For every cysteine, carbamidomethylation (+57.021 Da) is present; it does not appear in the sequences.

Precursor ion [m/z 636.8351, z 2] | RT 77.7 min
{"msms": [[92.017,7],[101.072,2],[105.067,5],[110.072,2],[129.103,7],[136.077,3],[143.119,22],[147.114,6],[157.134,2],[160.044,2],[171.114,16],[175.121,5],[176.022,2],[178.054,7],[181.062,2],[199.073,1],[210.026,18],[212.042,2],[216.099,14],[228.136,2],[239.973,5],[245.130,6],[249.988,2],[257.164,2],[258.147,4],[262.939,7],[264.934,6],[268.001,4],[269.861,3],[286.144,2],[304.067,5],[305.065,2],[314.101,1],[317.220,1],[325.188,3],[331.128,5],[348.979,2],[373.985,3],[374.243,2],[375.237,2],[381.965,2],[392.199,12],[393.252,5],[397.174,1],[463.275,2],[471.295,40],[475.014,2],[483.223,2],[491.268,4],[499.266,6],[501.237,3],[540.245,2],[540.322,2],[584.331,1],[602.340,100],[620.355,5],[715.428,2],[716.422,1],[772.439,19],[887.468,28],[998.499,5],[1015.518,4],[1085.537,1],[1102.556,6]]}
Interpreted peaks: immonium Q 101.072 | y1-18 129.103 | a2 143.119 | y1 147.114 | b2 171.114 | int(SQ) 216.099 | int(GGL) 228.136 | b3 258.147 | int(DGI) 286.144 | y3 317.220 | int(PGGL) 325.188 | int(SQD) 331.128 | y4 374.243 | y5 471.295 | b5-18 483.223 | y10-18^2 499.266 | b5 501.237 | b6-18 540.245 | y6 602.340 | y7 715.428 | y8 772.439 | y9 887.468 | y10-17 998.499 | y10 1015.518 | y11-17 1085.537 | y11 1102.556
Candidates:
* GLSQDGIMPGGLK, confident, 99%
Modified residues: none; Chemical formula: C54H93N15O18S; Monoisotopic mass: 1271.6544 Da; Explained intensity: 68%; Backbone bonds with an ion: 10 of 12; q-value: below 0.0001; Neutral mass: 1271.656 Da; Order not fixed by the main ion series: G1-L2, G11-L12

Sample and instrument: Protease used: trypsin. Instrument of acquisition: Q Exactive.